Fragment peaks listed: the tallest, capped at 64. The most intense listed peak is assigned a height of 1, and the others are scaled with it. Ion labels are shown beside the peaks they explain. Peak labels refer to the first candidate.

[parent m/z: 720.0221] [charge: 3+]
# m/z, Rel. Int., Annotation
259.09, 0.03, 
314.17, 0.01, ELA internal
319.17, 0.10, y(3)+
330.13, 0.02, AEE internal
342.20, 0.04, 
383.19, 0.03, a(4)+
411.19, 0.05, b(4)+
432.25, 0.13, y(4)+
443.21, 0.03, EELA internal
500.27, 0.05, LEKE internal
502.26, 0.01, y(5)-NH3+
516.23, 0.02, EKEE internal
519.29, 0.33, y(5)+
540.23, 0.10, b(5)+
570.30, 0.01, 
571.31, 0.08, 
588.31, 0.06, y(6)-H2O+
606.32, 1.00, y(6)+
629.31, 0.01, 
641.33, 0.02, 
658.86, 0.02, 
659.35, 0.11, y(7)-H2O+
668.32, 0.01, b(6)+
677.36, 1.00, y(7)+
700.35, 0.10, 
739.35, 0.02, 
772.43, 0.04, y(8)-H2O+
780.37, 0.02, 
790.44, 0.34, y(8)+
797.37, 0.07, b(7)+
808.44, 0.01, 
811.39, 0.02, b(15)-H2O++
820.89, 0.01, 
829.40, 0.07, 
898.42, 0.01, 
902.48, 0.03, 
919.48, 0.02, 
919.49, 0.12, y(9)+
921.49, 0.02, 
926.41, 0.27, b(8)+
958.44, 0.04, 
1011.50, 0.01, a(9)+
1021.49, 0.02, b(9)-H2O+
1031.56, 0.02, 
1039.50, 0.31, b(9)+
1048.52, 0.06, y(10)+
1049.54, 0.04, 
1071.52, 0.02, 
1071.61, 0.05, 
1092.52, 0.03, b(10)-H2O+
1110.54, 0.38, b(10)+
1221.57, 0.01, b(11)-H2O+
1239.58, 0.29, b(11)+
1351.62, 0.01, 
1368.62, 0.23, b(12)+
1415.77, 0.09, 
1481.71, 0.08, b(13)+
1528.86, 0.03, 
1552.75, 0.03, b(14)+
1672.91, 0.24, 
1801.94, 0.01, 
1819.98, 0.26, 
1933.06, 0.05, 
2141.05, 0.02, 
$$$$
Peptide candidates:
1. [-17.0265]-QADLEKEELAEELASSLSGR (99%)
Mass error: +0.3 ppm
Backbone bonds with an ion: 14 of 19
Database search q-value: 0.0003
Order not shown by the fragments: Q1-L4, S18-R20

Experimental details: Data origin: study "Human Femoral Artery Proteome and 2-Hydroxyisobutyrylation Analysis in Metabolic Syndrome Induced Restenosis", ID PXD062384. This one is from Homo sapiens. Digestion: trypsin. What were the spectra measured on? timsTOF Pro. Fragment m/z values are singly charged equivalents where a charge could be assigned, and as recorded otherwise.